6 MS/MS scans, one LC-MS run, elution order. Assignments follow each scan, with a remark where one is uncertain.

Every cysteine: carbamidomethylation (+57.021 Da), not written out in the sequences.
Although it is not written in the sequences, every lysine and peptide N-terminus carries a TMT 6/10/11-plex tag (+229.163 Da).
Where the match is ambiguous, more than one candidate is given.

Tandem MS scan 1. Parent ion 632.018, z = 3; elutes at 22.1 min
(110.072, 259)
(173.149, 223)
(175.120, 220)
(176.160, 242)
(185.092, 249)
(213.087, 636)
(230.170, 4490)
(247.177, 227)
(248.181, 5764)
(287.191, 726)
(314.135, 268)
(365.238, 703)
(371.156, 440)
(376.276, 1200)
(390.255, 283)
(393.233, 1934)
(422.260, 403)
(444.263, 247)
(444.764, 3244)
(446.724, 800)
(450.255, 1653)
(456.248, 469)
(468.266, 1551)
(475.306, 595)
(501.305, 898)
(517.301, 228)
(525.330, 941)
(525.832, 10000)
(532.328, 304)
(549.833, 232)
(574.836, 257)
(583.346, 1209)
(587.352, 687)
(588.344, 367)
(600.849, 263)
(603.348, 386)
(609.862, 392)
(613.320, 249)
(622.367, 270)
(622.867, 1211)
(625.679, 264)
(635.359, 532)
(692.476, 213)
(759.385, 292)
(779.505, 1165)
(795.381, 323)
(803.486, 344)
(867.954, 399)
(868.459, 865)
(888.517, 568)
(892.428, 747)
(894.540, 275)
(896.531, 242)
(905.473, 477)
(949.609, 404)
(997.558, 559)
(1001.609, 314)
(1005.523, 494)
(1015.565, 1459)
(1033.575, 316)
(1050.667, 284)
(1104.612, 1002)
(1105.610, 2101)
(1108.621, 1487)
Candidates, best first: {"KEGDLPCGSDK selected as M+1": "very strong"}
Fragment ions: intact tag 230.170; y1 376.276; b4^2 444.764; y6^2 446.724; b5^2 501.305; b6^2 549.833; precursor-H2O^3 625.679; y4 635.359; b10^2 759.385; y5 795.381; b4 888.517; y6 892.428; b5 1001.609; y7 1005.523

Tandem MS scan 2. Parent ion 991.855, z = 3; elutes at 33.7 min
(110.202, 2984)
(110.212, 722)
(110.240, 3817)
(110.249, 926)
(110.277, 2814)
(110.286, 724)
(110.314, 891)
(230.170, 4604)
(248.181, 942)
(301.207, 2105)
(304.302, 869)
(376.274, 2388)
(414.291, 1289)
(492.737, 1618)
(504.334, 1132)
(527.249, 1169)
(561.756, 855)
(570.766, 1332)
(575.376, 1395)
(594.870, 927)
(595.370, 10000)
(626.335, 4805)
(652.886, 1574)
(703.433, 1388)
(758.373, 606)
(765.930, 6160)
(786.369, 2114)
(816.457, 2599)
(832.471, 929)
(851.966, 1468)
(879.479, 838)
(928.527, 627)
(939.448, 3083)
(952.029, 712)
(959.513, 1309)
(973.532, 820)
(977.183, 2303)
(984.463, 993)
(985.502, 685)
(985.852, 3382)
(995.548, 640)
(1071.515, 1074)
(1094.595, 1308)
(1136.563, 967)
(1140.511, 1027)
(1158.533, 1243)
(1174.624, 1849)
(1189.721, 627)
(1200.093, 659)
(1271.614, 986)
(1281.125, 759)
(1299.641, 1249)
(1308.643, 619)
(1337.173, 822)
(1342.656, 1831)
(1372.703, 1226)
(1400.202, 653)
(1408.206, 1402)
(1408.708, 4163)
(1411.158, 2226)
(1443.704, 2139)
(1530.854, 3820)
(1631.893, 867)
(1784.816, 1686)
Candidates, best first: {"AIN(-nh3)DCPTSSLATPEDKEQAQK": "moderate"}
Fragment ions: intact tag 230.170; b1 301.207; y1 376.274; b2 414.291; y2 504.334; y3 575.376; y6^2 595.370; b4 626.335; y7^2 652.886; y4 703.433; a5 758.373; y9^2 765.930; b5 786.369; y10^2 816.457; y5 832.471; y11^2 851.966; y13^2 952.029; b7 984.463; precursor-H2O^3 985.852; y14^2 995.548; b8 1071.515; y16^2 1094.595; b9-H2O 1140.511; b9 1158.533; y17^2 1174.624; y6 1189.721; b18^2 1200.093; b10 1271.614; b20^2 1299.641; y20^2 1337.173; b11 1342.656; b12 1443.704; y9 1530.854; y10 1631.893; b15 1784.816

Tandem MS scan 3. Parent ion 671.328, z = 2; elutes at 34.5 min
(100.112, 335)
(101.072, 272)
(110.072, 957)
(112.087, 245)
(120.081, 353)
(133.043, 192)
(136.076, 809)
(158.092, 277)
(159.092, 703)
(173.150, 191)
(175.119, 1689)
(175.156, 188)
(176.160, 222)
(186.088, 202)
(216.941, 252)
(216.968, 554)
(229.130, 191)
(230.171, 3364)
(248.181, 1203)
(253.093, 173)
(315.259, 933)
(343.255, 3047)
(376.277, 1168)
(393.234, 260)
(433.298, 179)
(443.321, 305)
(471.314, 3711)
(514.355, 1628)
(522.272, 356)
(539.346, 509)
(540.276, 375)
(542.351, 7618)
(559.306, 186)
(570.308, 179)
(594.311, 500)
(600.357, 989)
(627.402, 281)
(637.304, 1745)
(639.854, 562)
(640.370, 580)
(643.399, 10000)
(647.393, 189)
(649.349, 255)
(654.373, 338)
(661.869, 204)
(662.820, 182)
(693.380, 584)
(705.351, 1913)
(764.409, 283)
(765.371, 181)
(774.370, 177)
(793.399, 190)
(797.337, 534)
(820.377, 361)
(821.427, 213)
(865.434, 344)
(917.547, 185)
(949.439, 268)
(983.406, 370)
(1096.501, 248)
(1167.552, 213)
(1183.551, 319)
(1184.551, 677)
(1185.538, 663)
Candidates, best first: {"YEN(deam)CWLAR": "very strong"}
Fragment ions: immonium R-NH3 112.087; immonium C(cam) 133.043; immonium Y 136.076; y1-NH3 158.092; immonium W 159.092; y1 175.119; y2-NH3 229.130; intact tag 230.171; b1 393.234; b2 522.272; b3 637.304; precursor-NH3^2 662.820; y5 705.351; b4 797.337; y6 820.377; b5 983.406; b6 1096.501; b7 1167.552

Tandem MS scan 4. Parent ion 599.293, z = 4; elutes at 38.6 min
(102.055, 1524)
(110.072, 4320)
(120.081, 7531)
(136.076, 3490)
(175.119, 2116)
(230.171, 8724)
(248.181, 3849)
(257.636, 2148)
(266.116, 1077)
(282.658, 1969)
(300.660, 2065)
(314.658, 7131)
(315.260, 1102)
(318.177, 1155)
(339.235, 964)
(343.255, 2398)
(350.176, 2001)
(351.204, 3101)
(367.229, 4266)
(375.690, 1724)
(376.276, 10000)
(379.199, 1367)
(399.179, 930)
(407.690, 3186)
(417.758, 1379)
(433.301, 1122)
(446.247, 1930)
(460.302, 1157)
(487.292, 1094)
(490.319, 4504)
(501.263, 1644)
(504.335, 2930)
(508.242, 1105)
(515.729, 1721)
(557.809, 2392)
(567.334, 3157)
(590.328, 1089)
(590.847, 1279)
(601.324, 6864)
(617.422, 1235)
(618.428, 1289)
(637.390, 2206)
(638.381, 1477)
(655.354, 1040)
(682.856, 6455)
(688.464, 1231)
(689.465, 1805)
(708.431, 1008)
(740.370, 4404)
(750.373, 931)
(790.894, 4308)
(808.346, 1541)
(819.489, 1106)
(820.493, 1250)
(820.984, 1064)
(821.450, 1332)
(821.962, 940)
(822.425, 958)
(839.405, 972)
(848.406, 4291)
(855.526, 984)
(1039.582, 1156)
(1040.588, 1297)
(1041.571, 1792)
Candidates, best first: {"HM(ox)NADTDYSIAEAAFNK with a sodium ion in place of a proton (+21.982 Da) (unlocalised)": "strong"}
Fragment ions: immonium H 110.072; immonium F 120.081; immonium Y 136.076; intact tag 230.171; b2^2 257.636; b3^2 314.658; a1 339.235; b4^2 350.176; b1 367.229; y1 376.276; b5-NH3^2 399.179; b5^2 407.690; y2 490.319; y7^2 501.263; b7^2 515.729; y8^2 557.809; y9^2 601.324; y3 637.390; y10^2 682.856; y4 708.431; y11^2 740.370; b5-CH4SO 750.373; y12^2 790.894; b12^2 808.346; y13-H2O^2 839.405; y13^2 848.406

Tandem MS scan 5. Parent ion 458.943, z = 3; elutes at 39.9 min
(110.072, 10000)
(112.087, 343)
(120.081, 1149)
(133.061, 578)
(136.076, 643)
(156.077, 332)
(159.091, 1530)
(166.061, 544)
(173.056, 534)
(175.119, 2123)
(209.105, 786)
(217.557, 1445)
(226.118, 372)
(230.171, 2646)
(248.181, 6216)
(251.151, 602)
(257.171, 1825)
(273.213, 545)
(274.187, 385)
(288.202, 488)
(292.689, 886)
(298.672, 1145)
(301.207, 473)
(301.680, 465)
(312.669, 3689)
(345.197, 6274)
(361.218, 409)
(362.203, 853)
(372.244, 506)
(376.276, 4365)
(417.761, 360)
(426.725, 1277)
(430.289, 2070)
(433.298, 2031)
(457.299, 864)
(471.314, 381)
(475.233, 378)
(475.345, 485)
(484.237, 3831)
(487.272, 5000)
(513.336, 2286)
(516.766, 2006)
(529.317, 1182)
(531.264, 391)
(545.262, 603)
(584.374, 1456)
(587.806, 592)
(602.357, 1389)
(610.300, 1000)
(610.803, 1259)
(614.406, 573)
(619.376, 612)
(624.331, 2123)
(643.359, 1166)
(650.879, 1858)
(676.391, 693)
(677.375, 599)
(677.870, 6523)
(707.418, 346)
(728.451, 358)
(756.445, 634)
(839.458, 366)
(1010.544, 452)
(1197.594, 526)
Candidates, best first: {"AAVN(deam)GLWGK": "strong"}
Fragment ions: immonium W 159.091; intact tag 230.171; a1 273.213; b1 301.207; y3-NH3^2 301.680; b2 372.244; y1 376.276; y2 433.298; b3 471.314; y3 619.376; b5 643.359; a6 728.451; b6 756.445

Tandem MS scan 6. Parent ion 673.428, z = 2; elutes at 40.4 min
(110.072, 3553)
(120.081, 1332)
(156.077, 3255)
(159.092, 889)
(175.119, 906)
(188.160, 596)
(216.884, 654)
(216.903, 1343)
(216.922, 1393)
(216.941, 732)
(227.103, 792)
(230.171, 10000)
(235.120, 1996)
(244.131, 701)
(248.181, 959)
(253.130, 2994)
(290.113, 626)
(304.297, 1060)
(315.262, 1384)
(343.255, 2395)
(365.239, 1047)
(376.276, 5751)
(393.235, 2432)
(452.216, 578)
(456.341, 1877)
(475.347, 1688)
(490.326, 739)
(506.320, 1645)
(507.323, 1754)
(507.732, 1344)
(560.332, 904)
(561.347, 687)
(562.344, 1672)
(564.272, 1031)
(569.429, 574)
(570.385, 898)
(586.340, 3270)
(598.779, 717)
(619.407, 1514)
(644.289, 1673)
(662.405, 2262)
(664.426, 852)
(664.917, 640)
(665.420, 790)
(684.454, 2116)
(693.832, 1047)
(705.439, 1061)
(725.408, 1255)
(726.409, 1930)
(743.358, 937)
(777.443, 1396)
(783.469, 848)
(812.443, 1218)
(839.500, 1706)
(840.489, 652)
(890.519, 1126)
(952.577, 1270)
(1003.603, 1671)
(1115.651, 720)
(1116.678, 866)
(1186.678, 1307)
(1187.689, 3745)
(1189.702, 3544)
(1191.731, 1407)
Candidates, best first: {"ILLDTANK": "very strong"}
Termini: one end was not made by the enzyme
Fragment ions: intact tag 230.171; a1 315.262; b1 343.255; y1 376.276; b2 456.341; y2 490.326; y3 561.347; b3 569.429; y4 662.405; precursor-H2O^2 664.426; precursor-NH3^2 664.917; precursor-NH3^2 M+1 665.420; b4 684.454; y5 777.443; y6 890.519; b7-H2O 952.577; y7 1003.603

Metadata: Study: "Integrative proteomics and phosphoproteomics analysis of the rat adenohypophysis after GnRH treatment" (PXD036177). Source organism: Rattus norvegicus. Experimental condition: material: adenohypophysis; multiplexed conditions: negative control and GnRH (gonadorelin) treated. Peptides were generated by digestion with trypsin. Recorded with HCD fragmentation (instrument: Q Exactive HF).